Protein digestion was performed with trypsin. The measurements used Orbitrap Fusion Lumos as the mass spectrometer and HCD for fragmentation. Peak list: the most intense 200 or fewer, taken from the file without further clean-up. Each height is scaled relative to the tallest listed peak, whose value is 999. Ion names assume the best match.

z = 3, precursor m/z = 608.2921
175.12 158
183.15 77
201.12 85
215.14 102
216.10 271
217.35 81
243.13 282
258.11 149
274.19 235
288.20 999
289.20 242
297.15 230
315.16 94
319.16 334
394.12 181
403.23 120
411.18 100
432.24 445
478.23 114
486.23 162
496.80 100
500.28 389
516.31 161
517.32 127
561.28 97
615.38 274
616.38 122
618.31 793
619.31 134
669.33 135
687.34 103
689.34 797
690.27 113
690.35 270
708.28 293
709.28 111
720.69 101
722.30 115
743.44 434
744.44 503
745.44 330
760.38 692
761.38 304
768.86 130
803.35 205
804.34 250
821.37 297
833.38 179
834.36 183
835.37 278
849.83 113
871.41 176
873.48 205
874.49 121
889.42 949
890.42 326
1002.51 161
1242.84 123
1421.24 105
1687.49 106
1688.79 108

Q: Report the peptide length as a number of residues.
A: Residues: 17.

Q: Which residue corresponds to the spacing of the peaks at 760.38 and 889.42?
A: Observed difference: 129.04. Matching residue: glutamate (E). Residue mass: 129.04.

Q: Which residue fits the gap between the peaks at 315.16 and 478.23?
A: Gap: 163.07 | Match: tyrosine (Y) | Residue mass: 163.06

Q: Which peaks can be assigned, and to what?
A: 319.16 is y3+ | 432.24 is y4+ | 561.28 is y5+ | 618.31 is y6+ | 689.34 is y7+ | 760.38 is y8+ | 889.42 is y9+ | 1002.51 is y10+ | 216.10 is b2+ | 315.16 is b3+ | 478.23 is b4+ | 708.28 is b6+ | 821.37 is b7+ | 871.41 is y9-H2O+ | 297.15 is b3-H2O+ | 690.27 is b6-H2O+ | 803.35 is b7-H2O+ | 804.34 is b7-NH3+ | 201.12 is internal-TV | 215.14 is internal-IE-CO | 243.13 is internal-IE | 258.11 is internal-AGE | 394.12 is internal-YDD | 619.31 is y6+ isotope | 690.35 is y7+ isotope | 709.28 is b6+ isotope | 761.38 is y8+ isotope | 890.42 is y9+ isotope

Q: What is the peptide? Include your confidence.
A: NTVYDDIIEAAGELGDK
Probability: 0.99

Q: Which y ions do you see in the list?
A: y3, y4, y5, y6, y7, y8, y9 and y10.

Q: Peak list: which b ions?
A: b2, b3, b4, b6 and b7.

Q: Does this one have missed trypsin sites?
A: None present.